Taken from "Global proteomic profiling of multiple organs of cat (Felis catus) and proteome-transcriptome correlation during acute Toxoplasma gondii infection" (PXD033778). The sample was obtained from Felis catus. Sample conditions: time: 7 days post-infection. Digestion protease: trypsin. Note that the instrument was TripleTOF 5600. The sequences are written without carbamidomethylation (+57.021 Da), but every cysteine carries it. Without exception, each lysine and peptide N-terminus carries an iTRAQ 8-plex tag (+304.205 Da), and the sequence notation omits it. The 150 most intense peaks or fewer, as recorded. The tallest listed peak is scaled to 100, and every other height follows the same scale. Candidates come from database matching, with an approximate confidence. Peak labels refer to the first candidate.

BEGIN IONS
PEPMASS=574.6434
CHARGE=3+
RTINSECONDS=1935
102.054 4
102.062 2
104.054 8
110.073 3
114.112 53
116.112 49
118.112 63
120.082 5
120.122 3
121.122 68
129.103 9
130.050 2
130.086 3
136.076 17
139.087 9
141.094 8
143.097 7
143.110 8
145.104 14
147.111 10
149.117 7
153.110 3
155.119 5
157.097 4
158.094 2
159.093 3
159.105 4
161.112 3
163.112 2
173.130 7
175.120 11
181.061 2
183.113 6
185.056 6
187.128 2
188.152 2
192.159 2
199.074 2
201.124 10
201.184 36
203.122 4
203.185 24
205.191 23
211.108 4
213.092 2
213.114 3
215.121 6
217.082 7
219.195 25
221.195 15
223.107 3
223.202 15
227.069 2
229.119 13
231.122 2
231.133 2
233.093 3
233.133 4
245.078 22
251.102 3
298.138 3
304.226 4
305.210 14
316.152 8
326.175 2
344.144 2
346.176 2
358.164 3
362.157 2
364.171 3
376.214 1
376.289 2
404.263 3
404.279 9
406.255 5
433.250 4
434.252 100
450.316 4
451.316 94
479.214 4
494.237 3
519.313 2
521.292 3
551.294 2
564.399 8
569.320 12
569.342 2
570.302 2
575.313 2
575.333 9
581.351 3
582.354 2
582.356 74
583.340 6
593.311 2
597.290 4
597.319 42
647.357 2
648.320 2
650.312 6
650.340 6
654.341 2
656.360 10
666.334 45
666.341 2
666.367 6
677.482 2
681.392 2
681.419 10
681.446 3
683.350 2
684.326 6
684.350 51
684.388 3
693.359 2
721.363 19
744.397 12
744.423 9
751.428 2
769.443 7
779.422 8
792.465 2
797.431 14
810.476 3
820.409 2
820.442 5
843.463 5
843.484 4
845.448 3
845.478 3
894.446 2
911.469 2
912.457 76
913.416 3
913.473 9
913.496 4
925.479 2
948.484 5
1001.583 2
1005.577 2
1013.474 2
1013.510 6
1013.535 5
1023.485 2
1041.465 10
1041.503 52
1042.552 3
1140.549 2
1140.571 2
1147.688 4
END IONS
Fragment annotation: 451.316 y1 +K, 582.356 y2 +M, 681.419 y3 +V, 810.476 y4 +E, 925.479 y5 +D, 434.252 b1 +E, 597.319 b2 +Y, 684.350 b3 +S, 797.431 b4 +L, 912.457 b5 +D, 1041.503 b6 +E, 1140.571 b7 +V, 792.465 y4-H2O, 666.334 b3-H2O, 779.422 b4-H2O, 894.446 b5-H2O, 1023.485 b6-H2O, 406.255 a1, 569.320 a2, 656.360 a3, 1013.510 a6, 173.130 internal SL-CO, 183.113 internal SL-H2O, 201.124 internal SL, 217.082 internal DE-CO, 223.107 internal YS-CO, 229.119 internal LD, 233.093 internal YS-H2O, 245.078 internal DE, 251.102 internal YS, 298.138 internal SLD-H2O, 316.152 internal SLD, 344.144 internal DEV, 479.214 internal YSLD, 102.054 E immonium, 104.054 M immonium, 136.076 Y immonium, 305.210 tag ion, 114.112 tag reporter, 116.112 tag reporter, 118.112 tag reporter, 120.122 tag reporter, 121.122 tag reporter
Best hit: EYSLDEVMK [0.99]
Mods: only the fixed ones
Elemental formula: C62[13C]14H124N16[15N]2O24S
Precursor mass error: -4.8 ppm
Explained intensity: 64%
Organism: Felis catus
Measured neutral mass: 1720.908 Da